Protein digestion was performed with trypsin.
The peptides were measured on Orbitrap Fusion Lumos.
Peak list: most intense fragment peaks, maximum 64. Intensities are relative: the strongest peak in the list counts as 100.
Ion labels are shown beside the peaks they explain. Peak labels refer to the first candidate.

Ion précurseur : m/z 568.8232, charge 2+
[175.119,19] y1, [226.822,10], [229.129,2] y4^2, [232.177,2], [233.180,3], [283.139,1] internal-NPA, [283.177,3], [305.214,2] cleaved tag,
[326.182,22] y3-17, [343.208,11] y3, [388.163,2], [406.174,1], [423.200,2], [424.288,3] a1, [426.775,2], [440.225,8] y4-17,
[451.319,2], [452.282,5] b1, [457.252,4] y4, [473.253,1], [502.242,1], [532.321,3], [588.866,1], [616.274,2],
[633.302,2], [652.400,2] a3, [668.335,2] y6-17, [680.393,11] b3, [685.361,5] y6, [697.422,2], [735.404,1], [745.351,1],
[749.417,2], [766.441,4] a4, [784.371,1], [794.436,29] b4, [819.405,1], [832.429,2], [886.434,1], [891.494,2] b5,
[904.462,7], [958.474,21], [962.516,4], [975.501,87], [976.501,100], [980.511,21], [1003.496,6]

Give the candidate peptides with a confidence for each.
#1 (+304.21)-FDLNPAR - 99%

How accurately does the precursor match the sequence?
The calculated m/z is 568.8228, so the error is +0.7 ppm.

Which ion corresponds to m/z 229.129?
The ion observed at m/z 229.129 is y4^2. It represents the last 4 residues (NPAR), charge 2+.